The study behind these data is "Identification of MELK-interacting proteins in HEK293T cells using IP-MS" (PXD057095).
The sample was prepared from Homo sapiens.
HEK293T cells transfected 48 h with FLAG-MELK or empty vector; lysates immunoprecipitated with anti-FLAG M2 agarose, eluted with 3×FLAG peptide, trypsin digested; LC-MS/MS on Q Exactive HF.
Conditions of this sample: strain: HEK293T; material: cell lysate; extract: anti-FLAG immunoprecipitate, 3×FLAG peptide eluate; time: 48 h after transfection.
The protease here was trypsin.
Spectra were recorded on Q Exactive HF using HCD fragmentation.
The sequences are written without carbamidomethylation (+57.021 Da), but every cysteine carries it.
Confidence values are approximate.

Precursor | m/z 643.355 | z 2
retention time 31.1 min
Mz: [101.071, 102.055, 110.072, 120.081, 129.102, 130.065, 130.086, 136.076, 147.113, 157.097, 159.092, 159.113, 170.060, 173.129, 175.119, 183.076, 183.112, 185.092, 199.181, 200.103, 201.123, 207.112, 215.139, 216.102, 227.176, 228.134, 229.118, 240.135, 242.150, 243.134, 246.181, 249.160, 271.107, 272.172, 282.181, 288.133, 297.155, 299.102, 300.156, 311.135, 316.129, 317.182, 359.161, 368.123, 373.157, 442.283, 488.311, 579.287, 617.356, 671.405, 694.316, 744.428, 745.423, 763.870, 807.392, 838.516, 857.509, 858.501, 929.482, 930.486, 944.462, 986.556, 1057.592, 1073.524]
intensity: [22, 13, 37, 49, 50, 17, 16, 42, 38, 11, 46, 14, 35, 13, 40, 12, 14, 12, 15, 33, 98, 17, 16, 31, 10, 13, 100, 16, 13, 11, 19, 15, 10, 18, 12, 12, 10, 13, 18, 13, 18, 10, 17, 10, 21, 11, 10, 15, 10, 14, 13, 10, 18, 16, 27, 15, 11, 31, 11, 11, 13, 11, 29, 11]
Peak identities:
147.113,y_1
246.181,y_2
488.311,y_4
617.356,y_5
745.423,y_6
858.501,y_7
986.556,y_8
1057.592,y_9
229.118,b_2
300.156,b_3
129.102,y_1-18
130.086,y_1-17
201.123,a_2
101.071,imm. Q
102.055,imm. E
Leading candidate: VEAQLQELQ(deam)VK (confidence 0.95)
Explained intensity: 36%; Cleavages seen: 8 of 10; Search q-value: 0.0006; Protein: Myosin-9 (MYH9, P35579); Organism: Homo sapiens; Precursor neutral mass: 1284.695 Da